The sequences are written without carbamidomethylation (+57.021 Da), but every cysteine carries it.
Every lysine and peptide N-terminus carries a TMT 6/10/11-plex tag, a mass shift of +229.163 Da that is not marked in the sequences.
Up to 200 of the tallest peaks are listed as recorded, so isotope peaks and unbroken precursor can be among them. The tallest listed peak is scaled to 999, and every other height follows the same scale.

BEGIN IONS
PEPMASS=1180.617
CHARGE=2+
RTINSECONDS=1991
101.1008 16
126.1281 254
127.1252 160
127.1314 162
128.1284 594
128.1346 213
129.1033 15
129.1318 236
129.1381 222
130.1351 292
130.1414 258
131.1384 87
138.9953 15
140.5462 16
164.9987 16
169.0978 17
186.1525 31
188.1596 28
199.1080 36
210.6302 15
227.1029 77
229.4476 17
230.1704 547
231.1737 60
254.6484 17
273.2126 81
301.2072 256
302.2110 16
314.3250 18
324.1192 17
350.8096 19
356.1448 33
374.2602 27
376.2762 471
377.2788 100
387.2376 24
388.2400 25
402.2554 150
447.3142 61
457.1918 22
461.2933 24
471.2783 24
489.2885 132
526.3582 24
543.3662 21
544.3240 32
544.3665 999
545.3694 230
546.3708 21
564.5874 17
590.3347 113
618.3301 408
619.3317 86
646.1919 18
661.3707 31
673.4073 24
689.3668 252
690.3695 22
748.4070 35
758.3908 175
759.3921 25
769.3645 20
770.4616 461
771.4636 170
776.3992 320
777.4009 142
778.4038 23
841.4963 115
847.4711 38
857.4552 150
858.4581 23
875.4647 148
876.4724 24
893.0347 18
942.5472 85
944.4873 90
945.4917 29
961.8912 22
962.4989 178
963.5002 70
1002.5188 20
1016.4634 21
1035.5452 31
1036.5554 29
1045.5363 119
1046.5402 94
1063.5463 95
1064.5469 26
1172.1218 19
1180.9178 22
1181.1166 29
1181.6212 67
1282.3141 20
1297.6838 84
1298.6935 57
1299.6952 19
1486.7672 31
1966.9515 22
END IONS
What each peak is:
ion	m/z
y1 +K	376.2762
y2 +A	447.3142
y3 +P	544.3665
y4 +E	673.4073
y5 +P	770.4616
y6 +A	841.4963
y7 +T	942.5472
y10 +PEE	1297.6838
b1 +A	301.2072
b2 +T	402.2554
b3 +S	489.2885
b4 +E	618.3301
b5 +A	689.3668
b6 +S	776.3992
b7 +V	875.4647
b8 +S	962.4989
b9 +T	1063.5463
y3-H2O	526.3582
b3-H2O	471.2783
b6-H2O	758.3908
b7-H2O	857.4552
b8-H2O	944.4873
b9-H2O	1045.5363
b18-H2O	1966.9515
a1	273.2126
a2	374.2602
a3	461.2933
a4	590.3347
a5	661.3707
a6	748.4070
a7	847.4711
internal-AP	169.0978
internal-TP	199.1080
internal-PE	227.1029
internal-PEE	356.1448
internal-TPEE	457.1918
tag ion	230.1704
tag reporter	126.1281
tag reporter	127.1252
tag reporter	127.1314
tag reporter	128.1284
tag reporter	128.1346
tag reporter	129.1318
tag reporter	129.1381
tag reporter	130.1351
tag reporter	130.1414
tag reporter	131.1384
tag ion M+1	231.1737
b1 M+1	302.2110
y1 M+1	377.2788
y3 M+1	545.3694
y3 M+2	546.3708
b4 M+1	619.3317
b5 M+1	690.3695
b6-H2O M+1	759.3921
y5 M+1	771.4636
b6 M+1	777.4009
b6 M+2	778.4038
b7-H2O M+1	858.4581
b7 M+1	876.4724
b8-H2O M+1	945.4917
b8 M+1	963.5002
b9-H2O M+1	1046.5402
b9 M+1	1064.5469
y10 M+1	1298.6935
y10 M+2	1299.6952
Sequence: ATSEASVSTPEETAPEPAK (99%)
Mods: only the fixed ones | Elemental formula: C95[13C]8H168N22[15N]2O38 | Calculated mass: 2359.2160 Da | Explained intensity: 93% | Cleavages seen: 16 of 18 | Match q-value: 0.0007 | Protein: Myosin-binding protein H (Mybph, P70402) | Organism: Mus musculus

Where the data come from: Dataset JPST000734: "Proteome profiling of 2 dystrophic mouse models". The sample material stems from Mus musculus. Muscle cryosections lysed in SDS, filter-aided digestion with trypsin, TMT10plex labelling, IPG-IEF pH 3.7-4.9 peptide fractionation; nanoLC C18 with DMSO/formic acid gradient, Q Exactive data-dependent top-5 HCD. Sample details: strain: C57BL/6 background; material: tibialis anterior muscle; health: mixed: healthy and Duchenne muscular dystrophy models; multiplexed genotypes: wild type, mdx, mdx52 (3 mice each); fraction: IEF fraction 25. Cleavage enzyme: trypsin. Instrument: Q Exactive (fragmentation by HCD).